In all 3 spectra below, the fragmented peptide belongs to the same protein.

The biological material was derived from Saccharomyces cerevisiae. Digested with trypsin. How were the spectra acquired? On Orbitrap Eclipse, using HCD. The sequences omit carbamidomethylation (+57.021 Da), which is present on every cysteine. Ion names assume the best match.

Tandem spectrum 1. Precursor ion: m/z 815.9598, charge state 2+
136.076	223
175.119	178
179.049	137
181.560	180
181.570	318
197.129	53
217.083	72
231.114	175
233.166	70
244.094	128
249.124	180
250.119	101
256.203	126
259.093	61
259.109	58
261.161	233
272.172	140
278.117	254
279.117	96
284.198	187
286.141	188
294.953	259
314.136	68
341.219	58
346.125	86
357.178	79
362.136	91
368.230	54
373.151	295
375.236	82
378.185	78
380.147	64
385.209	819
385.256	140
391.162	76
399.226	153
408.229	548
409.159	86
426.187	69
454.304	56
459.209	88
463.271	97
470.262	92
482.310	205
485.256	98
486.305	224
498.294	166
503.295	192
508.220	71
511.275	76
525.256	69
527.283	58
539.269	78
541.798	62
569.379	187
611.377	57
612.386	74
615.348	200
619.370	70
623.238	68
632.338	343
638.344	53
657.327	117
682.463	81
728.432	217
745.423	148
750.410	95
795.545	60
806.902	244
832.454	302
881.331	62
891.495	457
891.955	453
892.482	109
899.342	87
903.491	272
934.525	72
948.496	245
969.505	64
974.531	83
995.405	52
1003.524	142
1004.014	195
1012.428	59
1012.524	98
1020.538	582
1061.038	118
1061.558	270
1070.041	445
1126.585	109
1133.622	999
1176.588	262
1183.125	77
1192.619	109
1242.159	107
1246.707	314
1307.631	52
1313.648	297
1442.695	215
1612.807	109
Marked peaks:
1133.622: y9
385.209: b3
1020.538: y8
891.495: y7
1246.707: y10
903.491: b7
486.305: y4
136.076: imm Y
728.432: y6
615.348: y5
175.119: y1
498.294: b4
399.226: int DK[Acetyl]I
385.256: y3
611.377: b5
368.230: y3-NH3
Ranked matches:
#1 VDK[Acetyl]ILEYIETPLR, probable, 85%
#2 [Acetyl]-VDKILEYIETPLR, outside chance, 15%

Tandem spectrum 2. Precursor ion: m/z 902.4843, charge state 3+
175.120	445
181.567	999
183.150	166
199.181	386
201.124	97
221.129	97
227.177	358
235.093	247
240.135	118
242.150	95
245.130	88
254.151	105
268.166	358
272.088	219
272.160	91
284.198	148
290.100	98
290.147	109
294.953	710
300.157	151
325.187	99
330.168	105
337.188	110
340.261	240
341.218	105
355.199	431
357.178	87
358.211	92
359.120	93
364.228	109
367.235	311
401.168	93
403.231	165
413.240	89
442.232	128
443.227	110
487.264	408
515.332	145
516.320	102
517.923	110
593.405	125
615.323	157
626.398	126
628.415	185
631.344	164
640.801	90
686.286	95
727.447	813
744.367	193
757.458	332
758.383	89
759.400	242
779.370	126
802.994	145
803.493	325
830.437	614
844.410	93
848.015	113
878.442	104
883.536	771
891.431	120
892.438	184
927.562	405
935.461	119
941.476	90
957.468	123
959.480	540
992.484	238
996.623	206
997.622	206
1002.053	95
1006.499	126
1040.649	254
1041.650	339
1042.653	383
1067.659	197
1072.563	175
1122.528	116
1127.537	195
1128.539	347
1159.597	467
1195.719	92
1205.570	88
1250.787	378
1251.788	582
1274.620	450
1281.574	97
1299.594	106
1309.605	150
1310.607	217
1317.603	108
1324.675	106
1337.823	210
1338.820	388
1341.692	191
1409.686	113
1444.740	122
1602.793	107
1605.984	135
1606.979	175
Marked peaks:
830.437: y7
959.480: y8
1159.597: y10
1274.620: y11
175.120: y1
199.181: a2
227.177: b2
759.400: y6
340.261: b3
1072.563: y9
403.231: y3
631.344: y5
284.198: int ILG
442.232: int LEAQ
593.405: b6-H2O
1444.740: y12
290.147: y2
1602.793: y14
254.151: int LGT-H2O
330.168: int LSE
516.320: y4
272.160: int LGT
941.476: y8-H2O
758.383: y13++
357.178: int AK[Acetyl]D
Ranked matches:
#1 IIILGTLSEYSAK[Acetyl]DSLEAQDIIDR, secure, 99%

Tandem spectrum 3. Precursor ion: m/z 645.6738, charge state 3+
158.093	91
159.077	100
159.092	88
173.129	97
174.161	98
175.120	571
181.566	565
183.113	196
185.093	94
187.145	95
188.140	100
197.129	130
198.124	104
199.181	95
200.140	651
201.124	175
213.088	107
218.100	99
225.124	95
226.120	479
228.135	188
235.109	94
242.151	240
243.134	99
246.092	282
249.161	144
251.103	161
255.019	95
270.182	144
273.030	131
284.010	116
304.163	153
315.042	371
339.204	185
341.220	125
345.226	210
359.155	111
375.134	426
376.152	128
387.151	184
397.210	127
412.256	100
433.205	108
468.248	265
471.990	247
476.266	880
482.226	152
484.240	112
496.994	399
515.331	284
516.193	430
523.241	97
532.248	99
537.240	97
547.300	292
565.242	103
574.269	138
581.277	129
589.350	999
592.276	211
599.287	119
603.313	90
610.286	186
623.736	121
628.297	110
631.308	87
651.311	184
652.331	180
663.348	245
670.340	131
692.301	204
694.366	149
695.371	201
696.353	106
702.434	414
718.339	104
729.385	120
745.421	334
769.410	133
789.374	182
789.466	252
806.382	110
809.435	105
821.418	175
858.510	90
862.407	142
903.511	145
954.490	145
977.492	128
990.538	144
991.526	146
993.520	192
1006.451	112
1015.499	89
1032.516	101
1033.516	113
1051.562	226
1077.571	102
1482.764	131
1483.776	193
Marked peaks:
589.350: y4
476.266: y3
200.140: a2
175.120: y1
702.434: y5
468.248: int PQIE
789.466: y6
345.226: y2
695.371: b6
1483.776: y12 isotope
228.135: b2
339.204: int LPQ
903.511: y7
990.538: y8
1482.764: y12
718.339: int PQIEYS
1077.571: y9
158.093: y1-NH3
631.308: int PQIEY
Ranked matches:
#1 NLPQIEYSSNSLIMK[Acetyl]R, secure, 99%

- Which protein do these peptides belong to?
  AP-1 complex subunit beta-1 (APL2, P36000).

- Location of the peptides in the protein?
  VDKILEYIETPLR (128-140), IIILGTLSEYSAKDSLEAQDIIDR (234-257), NLPQIEYSSNSLIMKR (280-295).

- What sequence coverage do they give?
  Sequence coverage is 7% (53 of 726 residues).